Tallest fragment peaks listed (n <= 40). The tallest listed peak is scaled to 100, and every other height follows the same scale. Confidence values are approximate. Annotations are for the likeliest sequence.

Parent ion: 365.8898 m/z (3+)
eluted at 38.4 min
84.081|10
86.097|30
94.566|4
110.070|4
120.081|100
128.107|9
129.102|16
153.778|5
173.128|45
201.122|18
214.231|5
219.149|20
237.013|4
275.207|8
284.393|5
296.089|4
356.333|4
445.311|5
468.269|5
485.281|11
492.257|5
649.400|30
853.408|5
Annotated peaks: {"y2": 275.207, "y4": 445.311, "y6": 649.400, "y1-H2O": 129.102, "a2": 219.149, "int(VT-CO)": 173.128, "int(VT)": 201.122, "immonium K-NH3": 84.081, "immonium L/I": 86.097, "immonium F": 120.081}
Ranked matches: {"FVTVGFGIKK": "very likely"}
Elemental formula: C54H86N12O12
Calculated monoisotopic mass: 1094.6488 Da
Precursor error: -1.1 ppm
Matched intensity: 80%
Neutral mass: 1094.648 Da

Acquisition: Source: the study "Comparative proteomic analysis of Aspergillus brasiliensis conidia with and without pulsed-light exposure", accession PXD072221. Origin (species): Aspergillus brasiliensis CBS 101740. Peptides were generated by digestion with trypsin. The experiment used Q Exactive HF as its mass spectrometer.